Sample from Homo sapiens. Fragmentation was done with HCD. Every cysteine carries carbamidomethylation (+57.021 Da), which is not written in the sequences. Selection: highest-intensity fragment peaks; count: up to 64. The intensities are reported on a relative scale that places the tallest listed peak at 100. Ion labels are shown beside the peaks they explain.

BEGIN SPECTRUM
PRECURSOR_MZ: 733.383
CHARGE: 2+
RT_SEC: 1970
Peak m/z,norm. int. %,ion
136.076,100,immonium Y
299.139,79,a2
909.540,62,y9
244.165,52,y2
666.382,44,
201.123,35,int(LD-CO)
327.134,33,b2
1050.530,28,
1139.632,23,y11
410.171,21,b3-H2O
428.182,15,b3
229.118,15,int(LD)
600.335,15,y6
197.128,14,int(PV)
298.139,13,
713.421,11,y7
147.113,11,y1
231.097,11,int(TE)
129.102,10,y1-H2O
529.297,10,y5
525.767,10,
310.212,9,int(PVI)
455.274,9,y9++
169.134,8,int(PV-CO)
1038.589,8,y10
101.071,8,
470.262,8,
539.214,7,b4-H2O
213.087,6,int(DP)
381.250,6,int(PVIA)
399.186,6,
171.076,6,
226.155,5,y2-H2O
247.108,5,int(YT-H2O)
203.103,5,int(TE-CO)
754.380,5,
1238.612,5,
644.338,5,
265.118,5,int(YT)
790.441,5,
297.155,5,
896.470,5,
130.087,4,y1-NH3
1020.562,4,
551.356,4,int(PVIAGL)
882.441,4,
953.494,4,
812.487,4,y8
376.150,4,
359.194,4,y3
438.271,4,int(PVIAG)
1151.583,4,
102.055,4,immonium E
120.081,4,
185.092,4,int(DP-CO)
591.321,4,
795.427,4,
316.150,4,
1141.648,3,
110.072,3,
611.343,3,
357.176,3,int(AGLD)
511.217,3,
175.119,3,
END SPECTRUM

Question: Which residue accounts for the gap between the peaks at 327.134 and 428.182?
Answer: The gap equals 101.048 and corresponds to threonine (T), which has a residue mass of 101.048.

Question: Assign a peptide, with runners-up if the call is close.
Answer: YYTEPVIAGLDPK - confident, 99%

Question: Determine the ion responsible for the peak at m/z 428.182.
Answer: m/z 428.182: b3, the first 3 residues (YYT), charge 1+.

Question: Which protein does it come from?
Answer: Proteasome subunit beta type-3 (PSMB3, P49720), residues 103 to 115.

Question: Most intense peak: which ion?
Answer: Ion: immonium Y. m/z: 136.076. Corresponds to the immonium ion of tyrosine.

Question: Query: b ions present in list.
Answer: b2 and b3.